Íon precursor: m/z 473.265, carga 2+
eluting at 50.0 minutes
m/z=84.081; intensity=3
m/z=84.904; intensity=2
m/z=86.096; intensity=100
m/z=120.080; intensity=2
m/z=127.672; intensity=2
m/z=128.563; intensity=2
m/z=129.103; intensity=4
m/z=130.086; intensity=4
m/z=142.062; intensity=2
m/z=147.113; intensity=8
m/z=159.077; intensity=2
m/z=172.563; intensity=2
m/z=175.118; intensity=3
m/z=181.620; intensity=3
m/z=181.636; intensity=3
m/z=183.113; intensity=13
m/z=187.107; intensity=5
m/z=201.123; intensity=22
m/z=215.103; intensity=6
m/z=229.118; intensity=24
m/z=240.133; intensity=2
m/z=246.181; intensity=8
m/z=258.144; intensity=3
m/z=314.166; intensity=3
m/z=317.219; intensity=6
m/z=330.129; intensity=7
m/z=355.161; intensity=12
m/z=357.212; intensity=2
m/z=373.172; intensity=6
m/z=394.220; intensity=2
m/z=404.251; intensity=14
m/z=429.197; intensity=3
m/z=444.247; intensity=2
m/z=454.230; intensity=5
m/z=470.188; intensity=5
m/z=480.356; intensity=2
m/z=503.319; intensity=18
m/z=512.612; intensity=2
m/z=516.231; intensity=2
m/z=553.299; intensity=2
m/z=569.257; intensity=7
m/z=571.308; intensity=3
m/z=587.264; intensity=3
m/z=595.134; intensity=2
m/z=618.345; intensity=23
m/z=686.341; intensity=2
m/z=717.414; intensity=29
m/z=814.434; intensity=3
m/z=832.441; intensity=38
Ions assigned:
| m/z | ion |
|---|---|
| 147.113 | y1 +K |
| 246.181 | y2 +V |
| 317.219 | y3 +A |
| 404.251 | y4 +S |
| 503.319 | y5 +V |
| 618.345 | y6 +D |
| 717.414 | y7 +V |
| 832.441 | y8 +D |
| 229.118 | b2 +ID |
| 129.103 | y1-H2O |
| 130.086 | y1-NH3 |
| 814.434 | y8-H2O |
| 201.123 | a2 |
| 159.077 | internal SA |
| 187.107 | internal VS |
| 215.103 | internal DV |
| 240.133 | internal VSA-H2O |
| 258.144 | internal VSA |
| 330.129 | internal DVD |
| 357.212 | internal VSAV |
| 373.172 | internal DVSA |
| 429.197 | internal DVDV |
| 84.081 | immonium K-NH3 |
| 86.096 | immonium L/I |
Rank 1: IDVDVSAVK (0.99)
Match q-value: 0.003
Protein: Ras-related protein RABA1d (RABA1D, Q9SN35)
Position in protein: 199-207
Precursor neutral mass: 944.515 Da

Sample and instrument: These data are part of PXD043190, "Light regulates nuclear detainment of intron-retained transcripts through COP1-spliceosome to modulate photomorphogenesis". Origin (species): Arabidopsis thaliana. Sample details: genotype: DCS3 overexpression (HA tag); treatment: immunoprecipitation bait DCS3 (HA tag). Proteins were proteolysed with trypsin. The instrument was Orbitrap Fusion, and the fragmentation method was HCD.